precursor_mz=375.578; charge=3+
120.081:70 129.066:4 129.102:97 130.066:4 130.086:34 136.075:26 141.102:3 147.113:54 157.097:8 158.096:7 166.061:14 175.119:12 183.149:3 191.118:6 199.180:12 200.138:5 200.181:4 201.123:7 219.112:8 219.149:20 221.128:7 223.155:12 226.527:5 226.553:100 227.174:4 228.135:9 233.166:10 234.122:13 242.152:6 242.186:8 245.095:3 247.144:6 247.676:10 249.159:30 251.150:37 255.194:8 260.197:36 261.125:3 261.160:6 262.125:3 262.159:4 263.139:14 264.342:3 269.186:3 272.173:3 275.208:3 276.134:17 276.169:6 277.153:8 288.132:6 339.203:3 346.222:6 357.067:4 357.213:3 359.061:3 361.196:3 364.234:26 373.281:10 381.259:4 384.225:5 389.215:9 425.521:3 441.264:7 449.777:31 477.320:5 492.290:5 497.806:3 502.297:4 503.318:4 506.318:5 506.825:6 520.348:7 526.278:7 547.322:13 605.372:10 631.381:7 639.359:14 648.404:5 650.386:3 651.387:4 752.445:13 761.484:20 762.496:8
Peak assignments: y1 +K 147.113, y2 +L 260.197, y3 +I 373.281, y4 +F 520.348, y5 +Q 648.404, y6 +L 761.484, y7(2+) +H 449.777, y8(2+) +I 506.318, b2 +LI 227.174, b3 +H 364.234, b4 +L 477.320, b5 +Q 605.372, b6 +F 752.445, y1-H2O 129.102, y1-NH3 130.086, y2-H2O 242.186, y4-NH3 503.318, y5-NH3 631.381, y7-NH3(2+) 441.264, y8-NH3(2+) 497.806, b3-H2O 346.222, a2 199.180, int(LQF) 389.215, int(IHLQ) 492.290, int(LQFI) 502.297, int(HLQF) 526.278, imm(F) 120.081, a2 13C 200.181
Best candidate: LIHLQFILK - very strong, 99%
Molecular formula: C56H93N13O11
Theoretical neutral mass: 1123.7118 Da
Taxon: Fervidobacterium pennivorans

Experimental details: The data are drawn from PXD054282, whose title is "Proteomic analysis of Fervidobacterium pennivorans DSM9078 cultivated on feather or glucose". Sample source (organism): Fervidobacterium pennivorans DSM 9078. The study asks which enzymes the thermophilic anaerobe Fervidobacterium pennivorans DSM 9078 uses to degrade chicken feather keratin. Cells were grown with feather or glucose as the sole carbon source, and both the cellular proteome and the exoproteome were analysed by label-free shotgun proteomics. Conditions of this sample: strain: DSM 9078; genome: CP003260. Proteins were digested with trypsin. MS used: Orbitrap Exploris 480.